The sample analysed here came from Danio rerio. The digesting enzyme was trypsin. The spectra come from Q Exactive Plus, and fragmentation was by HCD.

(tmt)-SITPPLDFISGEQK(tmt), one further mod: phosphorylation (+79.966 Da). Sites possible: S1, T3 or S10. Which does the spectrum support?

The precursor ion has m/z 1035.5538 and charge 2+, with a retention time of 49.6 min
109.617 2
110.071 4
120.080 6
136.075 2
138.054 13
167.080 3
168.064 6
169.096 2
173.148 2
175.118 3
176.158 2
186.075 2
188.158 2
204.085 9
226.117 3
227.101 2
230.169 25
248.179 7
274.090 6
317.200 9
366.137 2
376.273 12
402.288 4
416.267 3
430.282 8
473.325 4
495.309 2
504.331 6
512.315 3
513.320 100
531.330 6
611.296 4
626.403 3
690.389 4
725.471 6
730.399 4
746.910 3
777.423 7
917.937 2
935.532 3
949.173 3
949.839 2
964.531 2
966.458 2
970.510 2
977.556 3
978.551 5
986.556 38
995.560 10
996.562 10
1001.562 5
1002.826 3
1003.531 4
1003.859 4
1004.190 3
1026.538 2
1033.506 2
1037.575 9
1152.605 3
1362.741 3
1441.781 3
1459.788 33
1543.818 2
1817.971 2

What is seen for b1 at 317.200 and b2 at 430.282 fits T3 and does not fit S1. Checked against y5 at 777.423, y7 at 1037.575 and y11 at 1459.788: T3 fits, no fit for S10. Modified at T3: (tmt)-SIT(ph)PPLDFISGEQK(tmt).

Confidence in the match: almost certain
Fragment matches: 376.273 y1 | 504.331 y2 | 690.389 y4 | 777.423 y5 | 1037.575 y7 | 1152.605 y8 | 1362.741 y10 | 1459.788 y11 | 730.399 y11^2 | 317.200 b1 | 430.282 b2 | 611.296 b3 | 1033.506 b7 | 1441.781 y11-H2O | 513.320 b3-H3PO4 | 935.532 b7-H3PO4 | 402.288 a2 | 986.556 p-H3PO4^2 | 1026.538 p-H2O^2 | 120.080 imm(F) | 230.169 cleaved tag